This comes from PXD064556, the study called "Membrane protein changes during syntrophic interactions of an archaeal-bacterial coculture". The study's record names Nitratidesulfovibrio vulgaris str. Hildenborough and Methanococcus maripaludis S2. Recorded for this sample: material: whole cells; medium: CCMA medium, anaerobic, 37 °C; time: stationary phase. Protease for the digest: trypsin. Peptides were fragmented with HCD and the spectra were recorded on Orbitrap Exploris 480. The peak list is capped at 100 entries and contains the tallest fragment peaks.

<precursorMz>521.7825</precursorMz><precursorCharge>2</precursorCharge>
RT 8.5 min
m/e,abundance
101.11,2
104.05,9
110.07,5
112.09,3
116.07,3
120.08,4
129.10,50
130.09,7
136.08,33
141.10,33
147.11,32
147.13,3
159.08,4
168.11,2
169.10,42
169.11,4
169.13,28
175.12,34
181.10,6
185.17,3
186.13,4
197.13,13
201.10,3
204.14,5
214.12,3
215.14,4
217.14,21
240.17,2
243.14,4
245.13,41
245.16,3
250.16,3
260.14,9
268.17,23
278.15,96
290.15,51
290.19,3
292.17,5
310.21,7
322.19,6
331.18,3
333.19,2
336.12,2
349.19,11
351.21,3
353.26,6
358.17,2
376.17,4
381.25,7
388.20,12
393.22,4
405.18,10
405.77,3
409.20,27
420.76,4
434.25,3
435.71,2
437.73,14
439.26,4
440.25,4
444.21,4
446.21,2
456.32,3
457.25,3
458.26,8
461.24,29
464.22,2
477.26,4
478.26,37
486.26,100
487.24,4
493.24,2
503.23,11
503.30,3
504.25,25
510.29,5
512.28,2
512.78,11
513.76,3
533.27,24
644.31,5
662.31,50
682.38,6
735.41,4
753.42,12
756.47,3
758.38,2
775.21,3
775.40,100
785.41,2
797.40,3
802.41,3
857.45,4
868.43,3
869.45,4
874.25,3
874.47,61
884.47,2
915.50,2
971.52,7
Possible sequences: {"APVLEKDDR": "confident, 99%"}
Mods: none
Calculated monoisotopic mass: 1041.5455 Da
Precursor mass error: +4.8 ppm
Intensity explained: 53%
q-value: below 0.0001
From protein: Archaeal Lon protease (lon, Q6LY07)
Location: 450-458
Organism: Methanococcus maripaludis
Observed mass: 1041.550 Da
Stretches of unproven order: none
Fragment assignments:
  101.11 imm. K
  112.09 imm. R-17
  141.10 a2
  169.10 b2
  169.13 int(PV-28)
  175.12 y1
  197.13 int(PV)
  215.14 int(LE-28)
  240.17 a3
  243.14 int(LE)
  250.16 b3-18
  268.17 b3
  290.15 y2
  310.21 int(PVL)
  353.26 a4
  381.25 b4
  388.20 y6(2+)
  405.18 y3
  437.73 y7(2+)
  439.26 int(PVLE)
  477.26 y8-18(2+)
  486.26 y8(2+)
  510.29 b5
  512.78 p-18(2+)
  533.27 y4
  644.31 y5-18
  662.31 y5
  682.38 int(PVLEKD)
  735.41 b7-18
  753.42 b7
  758.38 y6-17
  775.40 y6
  874.47 y7
  971.52 y8